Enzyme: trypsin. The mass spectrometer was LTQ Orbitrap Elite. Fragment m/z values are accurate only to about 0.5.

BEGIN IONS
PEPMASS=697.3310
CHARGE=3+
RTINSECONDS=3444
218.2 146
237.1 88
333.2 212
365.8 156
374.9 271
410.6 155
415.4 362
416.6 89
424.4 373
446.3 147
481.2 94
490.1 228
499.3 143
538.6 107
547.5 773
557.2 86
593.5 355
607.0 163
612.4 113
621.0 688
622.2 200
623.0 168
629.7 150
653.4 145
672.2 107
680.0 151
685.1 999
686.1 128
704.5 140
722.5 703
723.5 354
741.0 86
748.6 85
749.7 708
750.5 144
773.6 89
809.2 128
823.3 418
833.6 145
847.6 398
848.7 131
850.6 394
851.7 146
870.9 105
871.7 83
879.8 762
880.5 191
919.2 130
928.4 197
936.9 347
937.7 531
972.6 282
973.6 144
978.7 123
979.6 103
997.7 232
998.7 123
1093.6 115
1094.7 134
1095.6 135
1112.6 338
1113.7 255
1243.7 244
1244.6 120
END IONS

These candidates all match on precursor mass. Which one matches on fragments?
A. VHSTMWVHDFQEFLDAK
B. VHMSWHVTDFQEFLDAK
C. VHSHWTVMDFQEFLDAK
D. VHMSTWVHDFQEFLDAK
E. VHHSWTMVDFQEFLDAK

It is C, VHSHWTVMDFQEFLDAK.

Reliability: confident
Matched peaks: 218.2 -> y2; 333.2 -> y3; 374.9 -> b6^2; 424.4 -> b7^2; 446.3 -> y4; 490.1 -> b8^2; 499.3 -> y8^2; 547.5 -> b9^2; 557.2 -> y9^2; 593.5 -> y5; 621.0 -> b10^2; 672.2 -> y11^2; 685.1 -> b11^2; 704.5 -> y6-H2O; 722.5 -> y6; 723.5 -> y6 iso1; 748.6 -> b6; 749.7 -> b12^2; 823.3 -> b13^2; 847.6 -> b7; 848.7 -> b7 iso1; 850.6 -> y7; 851.7 -> y7 iso1; 879.8 -> b14^2; 936.9 -> b15^2; 972.6 -> b16^2; 978.7 -> b8; 997.7 -> y8; 998.7 -> y8 iso1; 1093.6 -> b9; 1094.7 -> y9-H2O; 1095.6 -> y9-NH3; 1112.6 -> y9; 1113.7 -> y9 iso1; 1243.7 -> y10; 1244.6 -> y10 iso1